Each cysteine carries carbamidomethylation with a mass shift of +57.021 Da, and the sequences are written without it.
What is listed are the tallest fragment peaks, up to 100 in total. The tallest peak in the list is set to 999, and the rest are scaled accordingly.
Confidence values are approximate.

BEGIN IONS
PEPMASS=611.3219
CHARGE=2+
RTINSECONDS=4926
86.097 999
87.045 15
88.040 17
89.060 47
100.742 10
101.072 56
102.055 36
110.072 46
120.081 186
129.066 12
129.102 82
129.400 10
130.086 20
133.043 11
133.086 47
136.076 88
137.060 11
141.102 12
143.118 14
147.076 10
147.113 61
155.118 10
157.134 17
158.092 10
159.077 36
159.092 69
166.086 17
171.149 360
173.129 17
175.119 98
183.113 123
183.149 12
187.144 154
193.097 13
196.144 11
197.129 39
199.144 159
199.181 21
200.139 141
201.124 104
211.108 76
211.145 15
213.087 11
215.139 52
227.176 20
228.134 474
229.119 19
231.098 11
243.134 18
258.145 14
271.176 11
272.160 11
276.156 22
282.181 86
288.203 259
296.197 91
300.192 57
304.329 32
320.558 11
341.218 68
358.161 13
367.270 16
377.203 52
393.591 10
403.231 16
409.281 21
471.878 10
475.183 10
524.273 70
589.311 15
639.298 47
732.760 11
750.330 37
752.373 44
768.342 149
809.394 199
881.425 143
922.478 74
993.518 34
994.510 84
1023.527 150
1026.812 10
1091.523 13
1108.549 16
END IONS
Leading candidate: INILEDFTEK
Match probability: 99%
Lower-ranked matches: n/a
Mods: none; Calculated mass: 1220.6289 Da; Measured neutral mass: 1220.629 Da; Order taken from the database: none
Peak labels: [(86.097, "imm L/I"), (88.040, "imm D"), (102.055, "imm E"), (120.081, "imm F"), (129.102, "y1-H2O"), (130.086, "y1-NH3"), (147.113, "y1"), (199.181, "internal IL-CO"), (200.139, "a2"), (211.108, "b2-NH3"), (213.087, "internal TE-H2O"), (215.139, "internal LE-CO"), (227.176, "internal IL"), (228.134, "b2"), (231.098, "internal TE"), (243.134, "internal LE"), (258.145, "y2-H2O"), (276.156, "y2"), (341.218, "b3"), (358.161, "internal LED"), (377.203, "y3"), (524.273, "y4"), (639.298, "y5"), (750.330, "y6-H2O"), (768.342, "y6"), (881.425, "y7"), (994.510, "y8"), (1091.523, "y9-NH3"), (1108.549, "y9")]

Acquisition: Digestion: trypsin. The spectra were recorded on Q Exactive.